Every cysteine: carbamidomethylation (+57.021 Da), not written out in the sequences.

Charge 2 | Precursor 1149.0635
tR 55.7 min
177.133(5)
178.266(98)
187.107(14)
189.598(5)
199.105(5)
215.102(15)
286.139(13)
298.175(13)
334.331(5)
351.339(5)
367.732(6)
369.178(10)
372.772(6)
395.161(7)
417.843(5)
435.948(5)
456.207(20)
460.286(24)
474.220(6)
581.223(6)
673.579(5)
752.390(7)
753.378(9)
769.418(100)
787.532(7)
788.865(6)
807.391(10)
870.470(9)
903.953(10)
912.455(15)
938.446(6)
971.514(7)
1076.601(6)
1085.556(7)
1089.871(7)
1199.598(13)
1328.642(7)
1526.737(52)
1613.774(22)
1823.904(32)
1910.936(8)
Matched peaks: [(460.286, "y4"), (769.418, "y7"), (870.470, "y8"), (971.514, "y9"), (1085.556, "y10"), (1199.598, "y11"), (1328.642, "y12"), (1526.737, "y14"), (1613.774, "y15"), (807.391, "y15++"), (1823.904, "y17"), (912.455, "y17++"), (1910.936, "y18"), (215.102, "b2"), (286.139, "b3"), (474.220, "b5"), (752.390, "y7-NH3"), (903.953, "y17-NH3++"), (369.178, "b4-H2O"), (456.207, "b5-H2O"), (753.378, "b8-H2O"), (187.107, "a2"), (199.105, "internal-PT"), (298.175, "internal-SPI")]
Sequence: DVATSPISPTENNTTPPDALTR - 99%
Modified residues: none
Formula: C96H157N27O38
Monoisotopic mass: 2296.1183 Da
Mass error: -2.5 ppm
Matched intensity: 69%
Bond coverage: 13 of 21
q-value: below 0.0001
Protein match: non-specific serine/threonine protein kinase (PAK1, A0A8I5N1L2)
Location: 237-258
Order taken from the database: D1-V2, P6-I7, P9-T10, P16-D18, A19-R22

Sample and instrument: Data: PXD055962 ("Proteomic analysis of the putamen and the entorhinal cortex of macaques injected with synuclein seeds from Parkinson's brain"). Conditions of this sample: organism: Papio (baboon). Protease for the digest: trypsin. Peptides were fragmented with HCD and the spectra were recorded on Orbitrap Fusion Lumos.